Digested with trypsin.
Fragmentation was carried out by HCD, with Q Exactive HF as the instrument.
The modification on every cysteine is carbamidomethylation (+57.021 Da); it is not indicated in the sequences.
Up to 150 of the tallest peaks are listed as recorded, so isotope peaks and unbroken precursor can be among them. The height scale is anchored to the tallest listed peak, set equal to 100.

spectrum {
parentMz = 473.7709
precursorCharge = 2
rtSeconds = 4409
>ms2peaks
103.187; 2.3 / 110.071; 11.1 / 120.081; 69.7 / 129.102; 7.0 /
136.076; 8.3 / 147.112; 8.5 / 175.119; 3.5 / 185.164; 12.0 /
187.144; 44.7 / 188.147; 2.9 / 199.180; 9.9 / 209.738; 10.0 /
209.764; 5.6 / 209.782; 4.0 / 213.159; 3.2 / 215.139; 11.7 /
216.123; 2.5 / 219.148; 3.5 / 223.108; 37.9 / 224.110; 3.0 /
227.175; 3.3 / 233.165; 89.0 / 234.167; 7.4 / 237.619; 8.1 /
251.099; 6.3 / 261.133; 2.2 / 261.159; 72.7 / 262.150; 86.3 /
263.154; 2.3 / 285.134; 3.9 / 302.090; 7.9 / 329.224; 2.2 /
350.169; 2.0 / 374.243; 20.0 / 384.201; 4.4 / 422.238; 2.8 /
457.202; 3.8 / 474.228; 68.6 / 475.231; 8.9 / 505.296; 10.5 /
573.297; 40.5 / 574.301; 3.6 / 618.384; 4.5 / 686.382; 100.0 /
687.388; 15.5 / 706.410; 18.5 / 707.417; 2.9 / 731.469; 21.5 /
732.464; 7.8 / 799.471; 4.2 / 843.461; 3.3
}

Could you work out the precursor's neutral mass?
945.527 Da = 2 × (m/z − 1.00728).

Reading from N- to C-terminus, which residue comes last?
It is arginine (R).

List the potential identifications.
FLIVPDSR
Match confidence: very high, 99%
Other contenders: none

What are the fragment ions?
120.081 F immonium
175.119 y1
185.164 int. IV-CO
199.180 int. LI-CO
213.159 int. IV
227.175 int. LI
233.165 a2
234.167 a2 M+1
237.619 y4++
261.159 b2
262.150 y2
263.154 y2 M+1
374.243 b3
457.202 y4-NH3
573.297 y5
574.301 y5 M+1
686.382 y6
687.388 y6 M+1
799.471 y7

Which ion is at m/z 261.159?
The ion observed at m/z 261.159 is b2. It represents the first 2 residues (FL), charge 1+.

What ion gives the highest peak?
The signal at m/z 686.382 corresponds to y6, namely the last 6 residues (IVPDSR), charge 1+.